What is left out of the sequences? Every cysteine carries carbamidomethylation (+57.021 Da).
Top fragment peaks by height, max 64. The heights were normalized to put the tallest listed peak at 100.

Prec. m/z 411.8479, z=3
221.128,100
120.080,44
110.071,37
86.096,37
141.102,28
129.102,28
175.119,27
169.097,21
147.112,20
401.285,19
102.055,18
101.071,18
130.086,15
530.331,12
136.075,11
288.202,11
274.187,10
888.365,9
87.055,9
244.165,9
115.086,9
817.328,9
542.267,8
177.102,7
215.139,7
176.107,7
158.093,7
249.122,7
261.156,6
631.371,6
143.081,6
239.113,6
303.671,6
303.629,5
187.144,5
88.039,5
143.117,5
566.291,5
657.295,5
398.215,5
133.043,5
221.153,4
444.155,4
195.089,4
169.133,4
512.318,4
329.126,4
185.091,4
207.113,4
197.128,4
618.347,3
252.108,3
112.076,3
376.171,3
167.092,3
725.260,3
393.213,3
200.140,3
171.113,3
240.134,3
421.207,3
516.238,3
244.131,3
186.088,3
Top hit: TFPACDGSHNK (99%)
Mods: only the fixed ones
Elemental formula: C51H76N16O18S
Calculated monoisotopic mass: 1232.5244 Da
Error: -2.1 ppm
Explained intensity: 47%
Cleavages seen: 8 of 10
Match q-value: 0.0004
Source protein: CDGSH iron-sulfur domain-containing protein 2 (CISD2, Q8N5K1)
Residues: 106-116
Taxon: Homo sapiens
Fragment matches:
- 87.055: imm. N
- 88.039: imm. D
- 110.071: imm. H
- 120.080: imm. F
- 129.102: y1-H2O
- 130.086: y1-NH3
- 133.043: imm. C(cam)
- 147.112: y1
- 221.128: a2
- 244.131: y2-NH3
- 249.122: b2
- 261.156: y2
- 329.126: internal PAC
- 398.215: y3
- 444.155: internal PACD
- 542.267: y5
- 657.295: y6
- 817.328: y7
- 888.365: y8

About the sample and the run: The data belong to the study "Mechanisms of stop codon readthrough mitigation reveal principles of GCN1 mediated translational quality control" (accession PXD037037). Organisms in this study: Caenorhabditis elegans and Homo sapiens. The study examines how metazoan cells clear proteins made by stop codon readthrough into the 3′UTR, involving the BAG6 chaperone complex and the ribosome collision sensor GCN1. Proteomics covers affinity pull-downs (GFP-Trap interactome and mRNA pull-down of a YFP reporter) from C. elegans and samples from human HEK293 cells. Digestion: trypsin. Data were collected with HCD fragmentation on Q Exactive HF.